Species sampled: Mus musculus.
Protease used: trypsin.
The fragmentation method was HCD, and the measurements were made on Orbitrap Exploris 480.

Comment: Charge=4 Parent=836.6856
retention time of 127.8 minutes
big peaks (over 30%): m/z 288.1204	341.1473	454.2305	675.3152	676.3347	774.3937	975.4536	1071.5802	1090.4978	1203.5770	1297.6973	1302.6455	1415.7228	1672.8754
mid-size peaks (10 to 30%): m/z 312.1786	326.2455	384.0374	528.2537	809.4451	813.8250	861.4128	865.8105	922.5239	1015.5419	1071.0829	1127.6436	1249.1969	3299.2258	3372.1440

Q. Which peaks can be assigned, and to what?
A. 312.1786: y2; 528.2537: y4; 675.3152: y5; 774.3937: y6; 861.4128: y7; 975.4536: y8; 1302.6455: y11; 1415.7228: y12; 1672.8754: y14; 1297.6973: y22++; 1090.4978: b10; 1203.5770: b11; 1071.0829: b19++; 1127.6436: b20++; 288.1204: TAD internal; 326.2455: IVL internal; 341.1473: PNE internal; 454.2305: LPNE internal; 1071.5802: b19++ isotope

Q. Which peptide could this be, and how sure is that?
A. AFMTADLPNELIELLEKIVLDNSVFSEHR [confident, 99%]

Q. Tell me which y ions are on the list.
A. y2, y4, y5, y6, y7, y8, y11, y12, y14 and y22.

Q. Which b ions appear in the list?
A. b10, b11, b19 and b20.

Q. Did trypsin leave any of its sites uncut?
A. The chain stayed uncut after K17, which makes 1.